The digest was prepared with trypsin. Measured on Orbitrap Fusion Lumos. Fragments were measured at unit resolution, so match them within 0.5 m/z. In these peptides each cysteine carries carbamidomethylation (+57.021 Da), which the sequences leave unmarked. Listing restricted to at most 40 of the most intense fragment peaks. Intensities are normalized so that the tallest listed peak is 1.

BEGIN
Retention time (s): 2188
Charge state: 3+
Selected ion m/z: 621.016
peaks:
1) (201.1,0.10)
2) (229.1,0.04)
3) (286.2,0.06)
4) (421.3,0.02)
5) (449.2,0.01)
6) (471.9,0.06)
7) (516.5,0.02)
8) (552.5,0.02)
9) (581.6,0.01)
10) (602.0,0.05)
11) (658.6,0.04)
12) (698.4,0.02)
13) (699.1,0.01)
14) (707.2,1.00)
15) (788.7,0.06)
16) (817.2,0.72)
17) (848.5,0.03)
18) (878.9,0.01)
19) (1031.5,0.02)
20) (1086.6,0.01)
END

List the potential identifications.
  DIGYPLVVRPSYVLGGR (confidence 99%)

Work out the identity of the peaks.
y13^2 at 707.2 | y15^2 at 817.2 | a2 at 201.1 | y13^3 at 471.9 | b3 at 286.2 | y14^2 at 788.7 | y11^2 at 602.0 | b2 at 229.1 | y12^2 at 658.6 | y8 at 848.5 | a4 at 421.3 | b4 at 449.2

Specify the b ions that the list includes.
b2, b3 and b4.

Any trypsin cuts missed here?
The peptide contains none.

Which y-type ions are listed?
y8, y11, y12, y13, y14 and y15.

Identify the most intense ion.
Peak m/z 707.2 -> y13^2: the last 13 residues (PLVVRPSYVLGGR), charge 2+.